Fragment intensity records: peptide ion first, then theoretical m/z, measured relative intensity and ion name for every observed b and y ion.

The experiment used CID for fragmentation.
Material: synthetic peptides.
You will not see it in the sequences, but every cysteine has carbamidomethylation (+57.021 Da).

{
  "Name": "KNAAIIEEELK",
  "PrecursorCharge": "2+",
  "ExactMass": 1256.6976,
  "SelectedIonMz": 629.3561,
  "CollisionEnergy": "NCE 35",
  "mz": [1129.610,1111.599,1015.567,998.515,944.530,873.493,869.473,760.409,740.430,647.325,611.388,565.309,556.303,518.282,508.287,498.303,437.250,435.240,389.239,385.219,324.166,314.182,306.197,260.197,243.145],
  "intensity": [999,149,385,371,279,360,86,543,97,164,146,3,8,148,3,170,6,4,51,48,3,34,1,187,63],
  "annotation": ["y10","b10","y9","b9","y8","y7","b8","y6","b7","y5","b6","y10^2","b10^2","y4","y9^2","b5","y7^2","b8^2","y3","b4","y5^2","b3","b6^2","y2","b2"]
}

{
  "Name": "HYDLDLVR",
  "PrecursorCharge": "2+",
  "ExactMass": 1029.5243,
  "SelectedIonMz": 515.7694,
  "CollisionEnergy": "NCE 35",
  "mz": [893.473,856.420,757.352,730.409,644.267,615.382,529.241,502.298,447.240,428.714,416.156,387.271,379.179,308.195,301.130,274.187,175.119],
  "intensity": [673,66,46,999,284,212,21,66,10,2,76,351,1,1,457,36,46],
  "annotation": ["y7","b7","b6","y6","b5","y5","b4","y4","y7^2","b7^2","b3","y3","b6^2","y5^2","b2","y2","y1"]
}

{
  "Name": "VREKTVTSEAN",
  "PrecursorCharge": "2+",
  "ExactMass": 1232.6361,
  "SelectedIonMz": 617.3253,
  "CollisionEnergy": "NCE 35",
  "mz": [1101.590,1030.553,978.474,901.510,849.431,814.478,721.336,713.430,567.791,551.299,521.220,515.780,513.314,451.259,425.219,420.173,407.743,385.219,357.219,333.140,256.177,204.098],
  "intensity": [48,173,78,222,56,480,56,999,92,978,265,874,456,165,42,145,104,160,51,31,98,31],
  "annotation": ["b10","b9","y9","b8","y8","b7","y7","b6","y10^2","b10^2","y5","b9^2","b4","b8^2","y8^2","y4","b7^2","b3","b6^2","y3","b2","y2"]
}

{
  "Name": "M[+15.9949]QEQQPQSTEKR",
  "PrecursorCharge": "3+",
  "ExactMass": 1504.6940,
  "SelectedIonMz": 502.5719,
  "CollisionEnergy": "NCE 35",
  "mz": [1203.495,1101.565,1074.452,973.506,973.404,886.372,845.448,758.314,748.395,679.837,666.298,661.261,620.336,615.807,551.286,533.304,533.202,487.257,432.257,423.227,405.144,374.701,310.672,303.214,276.101,267.156,175.119,152.111],
  "intensity": [4,2,2,8,8,20,112,9,29,209,174,245,230,999,386,153,153,324,64,822,131,19,57,155,132,23,58,6],
  "annotation": ["b10","y9","b9","y8","b8","b7","y7","b6","y6","y11^2","b11^2","b5","y5","y10^2","y9^2","y4","b4","y8^2","y3","y7^2","b3","y6^2","y5^2","y2","b2","y4^2","y1","y2^2"]
}

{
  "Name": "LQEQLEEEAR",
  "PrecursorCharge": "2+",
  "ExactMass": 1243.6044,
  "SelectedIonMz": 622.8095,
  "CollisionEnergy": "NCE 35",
  "mz": [1131.528,1070.500,1003.469,999.463,874.427,870.420,746.368,741.378,633.284,612.335,566.267,504.241,502.238,499.251,375.199,371.193,317.146,246.156,242.150,175.119],
  "intensity": [6,70,999,38,280,60,297,116,388,137,181,205,35,94,90,99,4,52,275,6],
  "annotation": ["y9","b9","y8","b8","y7","b7","y6","b6","y5","b5","y9^2","y4","y8^2","b4","y3","b3","y5^2","y2","b2","y1"]
}

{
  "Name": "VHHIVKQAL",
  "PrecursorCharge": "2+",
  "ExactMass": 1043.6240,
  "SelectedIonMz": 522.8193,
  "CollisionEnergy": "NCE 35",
  "mz": [945.563,913.537,842.500,808.504,714.441,671.445,586.346,558.361,487.278,473.285,459.293,457.272,421.753,404.756,374.194,357.724,336.226,331.198,244.142,237.135,230.150,203.139],
  "intensity": [1,10,33,999,87,268,272,214,174,282,180,687,177,373,243,35,2,47,1,657,1,27],
  "annotation": ["y8","b8","b7","y7","b6","y6","b5","y5","b4","y8^2","y4","b8^2","b7^2","y7^2","b3","b6^2","y6^2","y3","b4^2","b2","y4^2","y2"]
}

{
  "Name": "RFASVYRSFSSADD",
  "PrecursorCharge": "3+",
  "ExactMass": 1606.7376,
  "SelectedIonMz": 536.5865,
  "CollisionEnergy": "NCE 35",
  "mz": [1047.438,967.511,884.374,880.479,737.857,728.273,726.326,724.378,680.344,652.791,644.825,641.241,617.273,601.309,561.314,557.793,494.173,484.259,462.246,442.691,440.743,407.141,375.214,362.692,320.109,304.177,281.161,249.072,188.111],
  "intensity": [2,1,5,1,999,55,5,70,685,1,170,10,5,229,14,150,48,34,22,4,118,43,5,6,18,2,16,112,1],
  "annotation": ["y9","b8","y8","b7","b13^2","y7","y13^2","b6","b12^2","y12^2","b11^2","y6","y11^2","b10^2","b5","b9^2","y5","b8^2","b4","y8^2","b7^2","y4","b3","b6^2","y3","b2","b5^2","y2","b3^2"]
}

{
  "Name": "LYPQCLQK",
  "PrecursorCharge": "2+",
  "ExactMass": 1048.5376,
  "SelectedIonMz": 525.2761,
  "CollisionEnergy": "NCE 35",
  "mz": [936.461,903.439,775.381,773.397,676.345,662.297,548.286,502.266,468.734,387.202,374.207,277.155,275.171],
  "intensity": [1,15,14,568,8,4,10,8,13,999,1,155,3],
  "annotation": ["y7","b7","b6","y6","y5","b5","y4","b4","y7^2","y6^2","b3","b2","y2"]
}

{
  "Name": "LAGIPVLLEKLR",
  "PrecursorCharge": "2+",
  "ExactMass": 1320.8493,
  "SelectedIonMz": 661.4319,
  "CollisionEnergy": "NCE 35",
  "mz": [1208.772,1147.745,1137.735,1080.714,1034.661,967.630,906.566,870.577,777.523,771.509,664.439,658.425,604.890,574.376,569.371,551.355,545.341,540.861,484.319,452.287,435.792,416.298,386.258,355.234,288.203,242.150,185.128],
  "intensity": [2,12,21,3,6,999,11,16,8,44,3,2,30,3,102,18,30,19,251,4,3,34,7,75,10,90,1],
  "annotation": ["y11","b11","y10","y9","b10","y8","b9","y7","b8","y6","b7","y5","y11^2","b11^2","y10^2","b6","y4","y9^2","y8^2","b5","y7^2","y3","y6^2","b4","y2","b3","b2"]
}